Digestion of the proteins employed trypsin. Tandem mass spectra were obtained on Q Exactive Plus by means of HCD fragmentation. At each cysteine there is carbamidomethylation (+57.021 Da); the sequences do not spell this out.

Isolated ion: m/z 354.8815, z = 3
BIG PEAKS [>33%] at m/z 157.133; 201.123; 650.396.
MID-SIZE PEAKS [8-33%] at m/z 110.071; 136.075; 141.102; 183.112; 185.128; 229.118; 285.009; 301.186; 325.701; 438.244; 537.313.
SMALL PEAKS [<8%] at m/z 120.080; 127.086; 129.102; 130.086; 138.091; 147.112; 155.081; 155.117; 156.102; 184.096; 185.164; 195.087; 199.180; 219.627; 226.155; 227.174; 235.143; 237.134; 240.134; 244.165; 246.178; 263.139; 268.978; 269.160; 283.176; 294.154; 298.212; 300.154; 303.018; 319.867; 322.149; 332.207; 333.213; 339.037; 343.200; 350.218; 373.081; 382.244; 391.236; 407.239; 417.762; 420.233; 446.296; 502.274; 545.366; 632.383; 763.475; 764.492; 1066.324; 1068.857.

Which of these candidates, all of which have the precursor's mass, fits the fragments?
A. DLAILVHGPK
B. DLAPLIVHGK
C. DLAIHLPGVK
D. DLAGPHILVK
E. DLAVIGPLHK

A, which is DLAILVHGPK.

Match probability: 99%
Peak annotations:
110.071 → immonium H
127.086 → GP-CO internal
129.102 → y(1)-H2O
130.086 → y(1)-NH3
147.112 → y(1)
155.081 → GP internal
157.133 → LA-CO internal
185.128 → LA internal
195.087 → HG internal
199.180 → IL-CO internal
201.123 → a(2)
219.627 → y(4)²⁺
226.155 → y(2)-H2O
227.174 → IL internal
229.118 → b(2)
237.134 → VH internal
244.165 → y(2)
269.160 → y(5)²⁺
283.176 → y(3)-H2O
294.154 → VHG internal
298.212 → LAI internal
300.154 → b(3)
301.186 → y(3)
325.701 → y(6)²⁺
350.218 → LVH internal
382.244 → y(7)²⁺
407.239 → LVHG internal
417.762 → y(8)²⁺
420.233 → y(4)-H2O
438.244 → y(4)
537.313 → y(5)
650.396 → y(6)
763.475 → y(7)